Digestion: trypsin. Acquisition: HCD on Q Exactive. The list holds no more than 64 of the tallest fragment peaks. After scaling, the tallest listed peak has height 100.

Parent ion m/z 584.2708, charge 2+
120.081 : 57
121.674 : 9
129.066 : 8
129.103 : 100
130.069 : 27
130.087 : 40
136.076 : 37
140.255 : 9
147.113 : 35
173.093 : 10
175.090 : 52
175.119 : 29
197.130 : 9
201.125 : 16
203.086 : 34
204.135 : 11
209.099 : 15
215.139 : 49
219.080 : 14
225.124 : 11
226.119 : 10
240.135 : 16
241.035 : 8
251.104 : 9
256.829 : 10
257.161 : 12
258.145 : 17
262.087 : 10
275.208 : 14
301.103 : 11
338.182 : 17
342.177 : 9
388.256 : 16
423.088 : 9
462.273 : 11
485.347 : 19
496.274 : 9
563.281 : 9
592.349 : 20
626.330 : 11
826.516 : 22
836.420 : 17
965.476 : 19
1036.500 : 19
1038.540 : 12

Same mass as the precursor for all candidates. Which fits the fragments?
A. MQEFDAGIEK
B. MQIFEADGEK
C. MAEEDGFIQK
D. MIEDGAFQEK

Option C: MAEEDGFIQK. b and y ions matched: 2 for A, 2 for B, 6 for C and 2 for D.

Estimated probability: 99%
Fragment assignments:
129.10	y1-H2O
120.08	immonium F
175.09	a2
130.09	y1-NH3
147.11	y1
203.09	b2
592.35	y5
1036.50	y9
836.42	y7
258.15	y2-NH3
388.26	y3
257.16	y2-H2O